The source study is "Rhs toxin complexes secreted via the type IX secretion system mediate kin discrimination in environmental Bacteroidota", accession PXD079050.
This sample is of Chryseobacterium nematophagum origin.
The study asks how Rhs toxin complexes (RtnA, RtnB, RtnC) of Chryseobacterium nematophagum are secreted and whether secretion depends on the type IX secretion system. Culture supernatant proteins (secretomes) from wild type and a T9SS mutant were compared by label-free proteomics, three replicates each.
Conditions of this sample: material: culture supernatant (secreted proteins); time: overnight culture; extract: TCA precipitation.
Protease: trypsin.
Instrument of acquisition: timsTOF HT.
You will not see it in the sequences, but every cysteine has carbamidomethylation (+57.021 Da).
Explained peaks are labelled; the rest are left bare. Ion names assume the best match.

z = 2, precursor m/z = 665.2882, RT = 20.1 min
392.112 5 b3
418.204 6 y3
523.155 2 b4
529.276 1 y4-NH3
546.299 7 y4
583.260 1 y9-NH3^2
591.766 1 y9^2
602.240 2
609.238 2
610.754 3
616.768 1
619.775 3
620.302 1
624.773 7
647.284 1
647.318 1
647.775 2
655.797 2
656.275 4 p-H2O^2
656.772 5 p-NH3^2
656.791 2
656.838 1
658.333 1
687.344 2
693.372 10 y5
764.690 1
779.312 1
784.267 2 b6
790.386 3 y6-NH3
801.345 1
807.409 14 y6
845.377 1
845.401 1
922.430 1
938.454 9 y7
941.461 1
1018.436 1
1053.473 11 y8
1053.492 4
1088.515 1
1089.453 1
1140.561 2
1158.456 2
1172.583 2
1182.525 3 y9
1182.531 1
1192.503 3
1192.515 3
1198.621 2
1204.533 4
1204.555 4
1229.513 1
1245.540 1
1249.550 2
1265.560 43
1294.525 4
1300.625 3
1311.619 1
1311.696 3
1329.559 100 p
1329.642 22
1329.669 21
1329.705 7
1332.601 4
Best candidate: M[+15.9949]EDMNFKNER
Assignment confidence: confident, 99%
Calculated monoisotopic mass: 1328.5489 Da
Bond coverage: 7 of 9
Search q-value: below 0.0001